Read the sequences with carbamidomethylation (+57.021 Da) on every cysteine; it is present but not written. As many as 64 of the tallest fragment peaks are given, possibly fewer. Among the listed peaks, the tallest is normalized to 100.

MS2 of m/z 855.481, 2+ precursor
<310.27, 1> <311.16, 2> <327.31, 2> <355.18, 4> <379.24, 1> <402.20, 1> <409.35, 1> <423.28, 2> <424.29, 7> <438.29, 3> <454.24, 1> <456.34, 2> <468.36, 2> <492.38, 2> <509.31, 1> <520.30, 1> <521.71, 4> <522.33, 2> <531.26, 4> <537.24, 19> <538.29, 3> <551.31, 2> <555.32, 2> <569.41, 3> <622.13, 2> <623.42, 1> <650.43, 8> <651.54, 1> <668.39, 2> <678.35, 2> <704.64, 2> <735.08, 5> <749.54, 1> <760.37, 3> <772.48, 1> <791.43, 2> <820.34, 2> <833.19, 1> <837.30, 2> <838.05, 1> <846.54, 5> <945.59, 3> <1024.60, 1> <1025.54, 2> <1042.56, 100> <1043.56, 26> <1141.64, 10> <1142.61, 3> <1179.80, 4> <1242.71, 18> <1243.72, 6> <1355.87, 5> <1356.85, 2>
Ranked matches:
* GALLITVPGKNDEVQR, almost certain
Explained intensity: 76% | Bond coverage: 8 of 15 | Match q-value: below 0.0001 | Protein: Uncharacterized protein (NWMN_1278, A0A0H3K8J2) | Species: Staphylococcus aureus | Measured neutral mass: 1708.947 Da
Identified fragments: y4 = 531.26, y6 = 760.37, y8 = 945.59, y9 = 1042.56, y10 = 1141.64, y11 = 1242.71, y11^2+ = 622.13, y12 = 1355.87, y12^2+ = 678.35, y13^2+ = 735.08, b4 = 355.18, b5 = 468.36, b6 = 569.41, b7 = 668.39, b12 = 1179.80, y9-17 = 1025.54, b6-18 = 551.31, b7-18 = 650.43, precursor-18^2+ = 846.54, b7-18 13C = 651.54, y9 13C = 1043.56, y10 13C = 1142.61, y11 13C = 1243.72, y12 13C = 1356.85

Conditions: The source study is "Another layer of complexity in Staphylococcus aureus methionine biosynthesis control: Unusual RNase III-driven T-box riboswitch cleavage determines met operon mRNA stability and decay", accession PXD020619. Biological source: Staphylococcus aureus subsp. aureus str. Newman. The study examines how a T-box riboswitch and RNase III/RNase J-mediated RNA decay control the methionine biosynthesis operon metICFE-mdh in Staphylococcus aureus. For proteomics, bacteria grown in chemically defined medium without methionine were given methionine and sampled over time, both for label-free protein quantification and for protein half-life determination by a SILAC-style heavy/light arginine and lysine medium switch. Proteins were cut into peptides with trypsin. Tandem mass spectra were obtained by CID. MS2 resolution: low (0.5 m/z tolerance).